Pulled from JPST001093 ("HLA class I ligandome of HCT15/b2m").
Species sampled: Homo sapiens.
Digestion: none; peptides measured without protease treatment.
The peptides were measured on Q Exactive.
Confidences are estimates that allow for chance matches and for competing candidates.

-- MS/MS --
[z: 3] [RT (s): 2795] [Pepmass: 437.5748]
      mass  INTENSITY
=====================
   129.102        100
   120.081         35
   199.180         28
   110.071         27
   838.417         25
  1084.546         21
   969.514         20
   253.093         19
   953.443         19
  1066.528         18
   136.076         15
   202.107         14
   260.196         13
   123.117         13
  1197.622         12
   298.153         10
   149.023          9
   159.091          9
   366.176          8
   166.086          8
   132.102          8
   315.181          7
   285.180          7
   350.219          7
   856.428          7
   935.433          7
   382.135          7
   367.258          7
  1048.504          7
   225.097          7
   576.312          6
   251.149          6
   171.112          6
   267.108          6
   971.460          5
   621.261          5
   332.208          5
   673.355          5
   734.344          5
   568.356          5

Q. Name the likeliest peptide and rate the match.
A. LLDHEKEWKL [99%]

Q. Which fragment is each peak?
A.
- y1, 132.102
- y2, 260.196
- y7, 969.514
- y8, 1084.546
- y9, 1197.622
- y8-H2O, 1066.528
- a2, 199.180
- int. LDH, 366.176
- int. DHE, 382.135
- immonium H, 110.071
- immonium W, 159.091

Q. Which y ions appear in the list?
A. y1, y2, y7, y8 and y9.

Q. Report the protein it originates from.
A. Arginine--tRNA ligase, cytoplasmic (RARS1, P54136), residues 565 to 574.